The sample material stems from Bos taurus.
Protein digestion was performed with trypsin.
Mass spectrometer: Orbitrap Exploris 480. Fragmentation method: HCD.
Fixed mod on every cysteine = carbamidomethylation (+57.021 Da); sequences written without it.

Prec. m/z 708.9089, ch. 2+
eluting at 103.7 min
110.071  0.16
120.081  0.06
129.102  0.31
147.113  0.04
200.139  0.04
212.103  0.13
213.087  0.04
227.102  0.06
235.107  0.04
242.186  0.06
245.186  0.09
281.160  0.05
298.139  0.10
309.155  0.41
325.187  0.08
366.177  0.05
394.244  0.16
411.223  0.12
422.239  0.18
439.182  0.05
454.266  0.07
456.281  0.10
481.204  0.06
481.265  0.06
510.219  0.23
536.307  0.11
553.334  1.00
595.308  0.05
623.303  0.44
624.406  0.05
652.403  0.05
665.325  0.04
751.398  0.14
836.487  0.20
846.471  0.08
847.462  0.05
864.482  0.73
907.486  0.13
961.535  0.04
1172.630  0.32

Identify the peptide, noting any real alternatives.
KIPDPEAIPPNIL - 99%

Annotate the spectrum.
{"y5": 553.334, "b8": 864.482, "int. PDPEAI": 623.303, "int. PPN": 309.155, "b11": 1172.630, "int. PDPEA": 510.219, "a8": 836.487, "int. IPPN": 422.239, "b7": 751.398, "int. PN": 212.103, "int. PEAI": 411.223, "y5-NH3": 536.307, "int. PEA": 298.139, "y4": 456.281, "y2": 245.186, "b8-H2O": 846.471, "int. PNI": 325.187, "b4": 454.266, "int. PE": 227.102, "b2": 242.186, "int. PDPE": 439.182, "b8-NH3": 847.462, "int. PD": 213.087, "b9": 961.535}

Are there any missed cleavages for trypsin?
Uncut after K1; total 1.